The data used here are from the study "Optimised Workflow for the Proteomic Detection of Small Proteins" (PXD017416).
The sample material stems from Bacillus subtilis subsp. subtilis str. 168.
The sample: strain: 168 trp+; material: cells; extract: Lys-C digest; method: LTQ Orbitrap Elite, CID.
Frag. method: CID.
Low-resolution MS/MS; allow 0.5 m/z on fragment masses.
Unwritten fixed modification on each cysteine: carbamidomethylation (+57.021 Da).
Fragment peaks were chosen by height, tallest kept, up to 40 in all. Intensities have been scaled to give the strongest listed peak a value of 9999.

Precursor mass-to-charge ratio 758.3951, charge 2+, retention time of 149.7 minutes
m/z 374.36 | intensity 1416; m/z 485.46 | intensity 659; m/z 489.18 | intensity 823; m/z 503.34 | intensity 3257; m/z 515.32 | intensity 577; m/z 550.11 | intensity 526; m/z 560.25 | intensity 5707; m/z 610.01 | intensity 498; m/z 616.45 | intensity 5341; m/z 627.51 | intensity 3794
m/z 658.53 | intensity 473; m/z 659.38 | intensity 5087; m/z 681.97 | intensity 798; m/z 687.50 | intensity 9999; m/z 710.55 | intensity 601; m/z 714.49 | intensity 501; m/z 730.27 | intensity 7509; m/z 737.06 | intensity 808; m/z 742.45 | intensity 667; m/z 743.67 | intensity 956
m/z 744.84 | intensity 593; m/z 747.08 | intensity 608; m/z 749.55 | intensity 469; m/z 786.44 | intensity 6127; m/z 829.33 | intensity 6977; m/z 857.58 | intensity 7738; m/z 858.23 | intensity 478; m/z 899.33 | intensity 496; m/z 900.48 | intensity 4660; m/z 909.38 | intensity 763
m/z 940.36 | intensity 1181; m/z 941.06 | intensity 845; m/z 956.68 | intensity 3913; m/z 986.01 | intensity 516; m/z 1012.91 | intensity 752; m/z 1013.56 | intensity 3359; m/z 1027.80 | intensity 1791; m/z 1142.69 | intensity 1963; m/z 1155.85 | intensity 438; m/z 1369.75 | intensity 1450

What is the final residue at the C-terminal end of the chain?
Lysine [K].

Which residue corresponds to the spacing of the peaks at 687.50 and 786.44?
The gap equals 98.94 and corresponds to valine (V), which has a residue mass of 99.07.

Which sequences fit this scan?
GMEQAVNVAIENLK
Reliability: secure

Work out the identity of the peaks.
m/z 374.36: y3
m/z 503.34: y4
m/z 687.50: y6
m/z 786.44: y7
m/z 829.33: b8
m/z 1013.56: b10
m/z 1142.69: b11
m/z 1369.75: b13
m/z 485.46: y4-H2O
m/z 489.18: a5
m/z 616.45: y5 or b6
m/z 730.27: b7 or y13++
m/z 900.48: y8 or b9
m/z 749.55: precursor-H2O++

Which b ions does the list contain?
b8, b10, b11 and b13.

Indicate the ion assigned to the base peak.
The peak at m/z 687.50 is y6: the last 6 residues (AIENLK), charge 1+.

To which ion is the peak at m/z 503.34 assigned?
The ion y4 gives the peak at m/z 503.34; it corresponds to the last 4 residues (ENLK), charge 1+.

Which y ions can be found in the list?
y3, y4, y6 and y7.